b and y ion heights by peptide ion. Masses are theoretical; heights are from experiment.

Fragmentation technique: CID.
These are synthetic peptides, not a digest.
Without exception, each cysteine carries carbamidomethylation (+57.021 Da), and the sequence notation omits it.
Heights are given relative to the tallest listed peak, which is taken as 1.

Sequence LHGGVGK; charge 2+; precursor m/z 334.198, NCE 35
147.113	0.053 (y1)
204.134	0.035 (y2)
251.150	0.649 (b2)
277.656	0.982 (y6^2)
308.172	0.053 (b3)
360.224	0.105 (y4)
417.246	1.000 (y5)
464.262	0.053 (b5)
521.283	0.088 (b6)
554.305	0.088 (y6)

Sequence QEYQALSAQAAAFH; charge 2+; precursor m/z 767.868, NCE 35
258.108	0.050 (b2)
303.145	0.090 (y2)
358.180	0.010 (y7^2)
374.182	0.220 (y3)
421.172	0.100 (b3)
445.219	0.150 (y4)
493.756	0.040 (y10^2)
516.257	0.210 (y5)
549.230	0.070 (b4)
557.786	0.040 (y11^2)
620.267	0.100 (b5)
639.317	0.070 (y12^2)
644.315	0.220 (y6)
703.839	0.040 (y13^2)
715.352	0.370 (y7)
733.352	0.240 (b6)
802.384	1.000 (y8)
820.384	0.090 (b7)
891.421	0.070 (b8)
915.468	0.450 (y9)
986.505	0.320 (y10)
1019.479	0.070 (b9)
1090.516	0.070 (b10)
1114.564	0.090 (y11)
1161.553	0.160 (b11)
1232.591	0.050 (b12)
1277.627	0.130 (y12)
1379.659	0.080 (b13)

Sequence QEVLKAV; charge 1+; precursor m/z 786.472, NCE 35
258.108	0.100 (b2)
317.218	0.040 (y3)
357.177	0.050 (b3)
470.261	0.390 (b4)
529.371	0.020 (y5)
598.356	0.300 (b5)
658.413	0.030 (y6)
669.393	1.000 (b6)

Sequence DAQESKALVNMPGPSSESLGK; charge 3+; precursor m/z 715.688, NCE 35
315.130	0.010 (b3)
402.709	0.050 (y8^2)
404.250	0.010 (y4)
422.214	0.020 (b8^2)
431.219	0.010 (y9^2)
444.173	0.020 (b4)
471.748	0.050 (b9^2)
479.746	0.740 (y10^2)
528.770	0.310 (b10^2)
531.205	0.030 (b5)
545.266	0.140 (y11^2)
594.290	0.750 (b11^2)
602.287	0.100 (y12^2)
620.325	0.020 (y6)
642.816	0.030 (b12^2)
651.822	0.070 (y13^2)
659.299	0.020 (b6)
671.327	0.100 (b13^2)
707.357	0.020 (y7)
730.337	0.020 (b7)
804.410	0.140 (y8)
806.885	0.030 (b16^2)
807.930	0.030 (y16^2)
843.421	0.090 (b8)
851.446	0.040 (y17^2)
861.431	0.140 (y9)
871.407	0.020 (b17^2)
914.923	0.020 (b18^2)
915.967	0.060 (y18^2)
942.489	0.080 (b9)
958.484	1.000 (y10)
971.465	0.050 (b19^2)
979.996	0.030 (y19^2)
999.975	0.030 (b20^2)
1056.532	0.130 (b10)
1089.525	0.050 (y11)
1187.573	0.210 (b11)
1203.567	0.030 (y12)

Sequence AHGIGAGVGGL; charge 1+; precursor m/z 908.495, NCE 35
266.125	0.030 (b3)
379.209	0.030 (b4)
402.235	0.050 (y5)
436.230	0.080 (b5)
473.272	0.040 (y6)
507.267	0.170 (b6)
530.293	0.180 (y7)
564.289	0.100 (b7)
643.377	0.090 (y8)
663.357	1.000 (b8)
700.399	0.640 (y9)
720.379	0.370 (b9)
777.400	0.370 (b10)
837.458	0.080 (y10)

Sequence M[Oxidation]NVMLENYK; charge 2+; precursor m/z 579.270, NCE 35
262.086	0.224 (b2)
310.176	0.041 (y2)
361.154	0.428 (b3)
399.197	0.041 (y6^2)
424.219	0.122 (y3)
448.731	0.041 (y7^2)
492.194	0.102 (b4)
505.752	0.041 (y8^2)
553.262	0.306 (y4)
605.279	0.061 (b5)
666.346	0.326 (y5)
734.321	0.061 (b6)
797.386	1.000 (y6)
848.364	0.020 (b7)
896.455	0.306 (y7)
1010.498	0.041 (y8)
1011.427	0.041 (b8)

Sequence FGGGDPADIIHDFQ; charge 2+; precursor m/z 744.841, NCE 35
262.119	0.020 (b3)
294.145	0.060 (y2)
319.140	0.010 (b4)
409.172	0.020 (y3)
434.167	0.380 (b5)
479.735	0.010 (y8^2)
528.261	0.090 (y9^2)
531.220	0.020 (b6)
540.759	0.020 (b11^2)
546.231	0.190 (y4)
585.775	0.040 (y10^2)
598.273	0.190 (b12^2)
602.257	0.150 (b7)
614.286	0.070 (y11^2)
642.796	0.100 (y12^2)
659.315	0.200 (y5)
671.307	0.390 (y13^2)
717.284	0.270 (b8)
772.399	0.140 (y6)
830.368	0.160 (b9)
887.426	0.120 (y7)
943.452	0.160 (b10)
958.463	0.060 (y8)
1055.516	1.000 (y9)
1080.511	0.070 (b11)
1170.543	0.040 (y10)
1195.538	0.110 (b12)
1227.564	0.050 (y11)
1284.585	0.010 (y12)
1341.607	0.020 (y13)
1342.606	0.250 (b13)

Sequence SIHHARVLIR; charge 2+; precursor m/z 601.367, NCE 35
175.119	0.200 (y1)
288.203	0.050 (y2)
328.732	0.020 (y5^2)
338.182	0.310 (b3)
351.693	0.040 (b6^2)
401.287	0.370 (y3)
432.780	0.160 (y7^2)
457.770	0.260 (b8^2)
475.241	0.200 (b4)
500.355	0.250 (y4)
501.309	0.570 (y8^2)
514.312	0.270 (b9^2)
546.278	0.140 (b5)
557.851	0.070 (y9^2)
656.457	0.040 (y5)
702.379	0.130 (b6)
727.494	0.120 (y6)
801.448	0.070 (b7)
864.553	0.100 (y7)
914.532	0.220 (b8)
1001.612	0.030 (y8)
1027.616	1.000 (b9)

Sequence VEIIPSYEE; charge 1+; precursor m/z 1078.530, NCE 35
440.166	0.020 (y3)
624.251	1.000 (y5)
737.335	0.110 (y6)
802.435	0.110 (b7)
850.419	0.040 (y7)
931.477	0.140 (b8)